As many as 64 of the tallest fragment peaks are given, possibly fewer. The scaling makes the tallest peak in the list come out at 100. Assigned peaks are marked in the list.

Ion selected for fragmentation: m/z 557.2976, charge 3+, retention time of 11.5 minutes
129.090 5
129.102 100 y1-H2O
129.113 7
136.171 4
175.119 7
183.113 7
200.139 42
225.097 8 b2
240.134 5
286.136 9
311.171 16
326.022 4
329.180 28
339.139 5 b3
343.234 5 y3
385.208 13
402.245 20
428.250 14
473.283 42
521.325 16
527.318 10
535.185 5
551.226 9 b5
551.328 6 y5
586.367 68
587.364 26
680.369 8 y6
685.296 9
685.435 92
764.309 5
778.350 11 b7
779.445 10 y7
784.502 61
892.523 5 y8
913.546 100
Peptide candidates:
1. SHNPDVQIVEAHPVK: 0.90
PTMs: none
Molecular formula: C73H116N22O23
Theoretical neutral mass: 1668.8584 Da
Explained intensity: 21%
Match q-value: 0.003
Precursor neutral mass: 1668.871 Da
Order taken from the database: S1-H2, P4-D5, V6-Q7, A11-H12, P13-K15
Probable co-eluting peptide: AKEVVLAGAVR [z=2] - y1 (175.119) | b2 (200.139) | b3 (329.180) | y4 (402.245) | b4 (428.250) | y5 (473.283) | b5 (527.318) | y6 (586.367) | y7 (685.435) | y8 (784.502) | y9 (913.546)

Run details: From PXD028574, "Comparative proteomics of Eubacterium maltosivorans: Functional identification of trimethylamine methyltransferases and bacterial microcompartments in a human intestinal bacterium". Organism of origin: Eubacterium maltosivorans. Sample conditions: material: cells; medium: basal medium with 2.5 g/L peptone and 2.5 g/L yeast extract; time: late exponential phase. The protein sample was treated with trypsin for digestion. Fragmentation by HCD; spectra measured on Orbitrap Exploris 480.